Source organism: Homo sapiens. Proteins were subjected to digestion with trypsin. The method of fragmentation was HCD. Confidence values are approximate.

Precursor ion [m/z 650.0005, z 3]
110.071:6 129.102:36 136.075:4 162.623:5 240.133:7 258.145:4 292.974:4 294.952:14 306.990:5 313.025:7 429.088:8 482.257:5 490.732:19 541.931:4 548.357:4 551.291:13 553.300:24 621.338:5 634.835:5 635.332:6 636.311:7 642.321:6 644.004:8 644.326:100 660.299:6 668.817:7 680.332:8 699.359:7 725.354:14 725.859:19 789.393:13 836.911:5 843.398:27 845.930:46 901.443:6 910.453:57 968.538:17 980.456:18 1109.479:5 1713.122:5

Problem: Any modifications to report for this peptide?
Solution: No.

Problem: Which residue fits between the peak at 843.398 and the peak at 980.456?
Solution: The gap equals 137.058 and corresponds to histidine (H), which has a residue mass of 137.059.

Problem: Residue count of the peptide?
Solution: The peptide has 15 residues.

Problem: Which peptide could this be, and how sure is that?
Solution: KELQIQVEHYEFQTR
Conf.: very strong, 99%
Runners-up: -

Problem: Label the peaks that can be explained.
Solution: Imm-H = 110.071, Imm-Y = 136.075, b2-H2O = 240.133, b2 = 258.145, b4-NH3 = 482.257, y7++ = 490.732, y4 = 551.291, b9++ = 553.300, b10++ = 634.835, b10++ M+1 = 635.332, p-H2O+++ = 644.004, p-NH3+++ = 644.326, y10-NH3++ = 660.299, y10++ = 668.817, y5 = 680.332, b11++ = 699.359, y11++ = 725.354, y11++ M+1 = 725.859, y12++ = 789.393, b13++ = 836.911, y6 = 843.398, y13++ = 845.930, y14-H2O++ = 901.443, y14++ = 910.453, b8 = 968.538, y7 = 980.456

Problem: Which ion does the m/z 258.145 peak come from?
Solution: The peak at m/z 258.145 is b2: the first 2 residues (KE), charge 1+.